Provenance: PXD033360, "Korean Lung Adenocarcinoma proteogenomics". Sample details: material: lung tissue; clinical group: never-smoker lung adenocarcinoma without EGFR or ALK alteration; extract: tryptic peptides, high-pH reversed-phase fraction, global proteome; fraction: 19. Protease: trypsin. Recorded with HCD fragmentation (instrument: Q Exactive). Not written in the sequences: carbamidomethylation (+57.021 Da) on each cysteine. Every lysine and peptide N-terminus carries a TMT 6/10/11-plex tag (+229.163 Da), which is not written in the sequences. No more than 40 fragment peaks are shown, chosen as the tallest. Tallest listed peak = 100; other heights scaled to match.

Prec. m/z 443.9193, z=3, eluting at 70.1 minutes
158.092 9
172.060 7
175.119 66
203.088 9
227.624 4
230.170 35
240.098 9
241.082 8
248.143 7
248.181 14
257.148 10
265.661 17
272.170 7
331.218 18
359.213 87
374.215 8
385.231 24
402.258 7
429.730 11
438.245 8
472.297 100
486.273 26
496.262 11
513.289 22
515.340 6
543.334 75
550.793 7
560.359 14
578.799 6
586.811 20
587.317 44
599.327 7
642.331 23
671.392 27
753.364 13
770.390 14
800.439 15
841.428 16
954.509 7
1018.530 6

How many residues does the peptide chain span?
It contains 9 residues.

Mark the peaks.
175.119  y1 +R
331.218  y2 +R
402.258  y3 +A
265.661  y4++ +Q
429.730  y7++ +AQE
486.273  y8++ +L
359.213  b1 +E
472.297  b2 +L
543.334  b3 +A
671.392  b4 +Q
800.439  b5 +E
158.092  y1-NH3
385.231  y3-NH3
513.289  y4-NH3
257.148  y4-NH3++
642.331  y5-NH3
770.390  y6-NH3
841.428  y7-NH3
954.509  y8-NH3
515.340  a3
438.245  precursor-NH3+++
230.170  tag ion

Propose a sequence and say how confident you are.
ELAQEQARR (confident, 99%)

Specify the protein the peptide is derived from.
Plectin (PLEC, Q15149), residues 2474 to 2482.

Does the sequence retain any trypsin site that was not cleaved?
1, located after R8.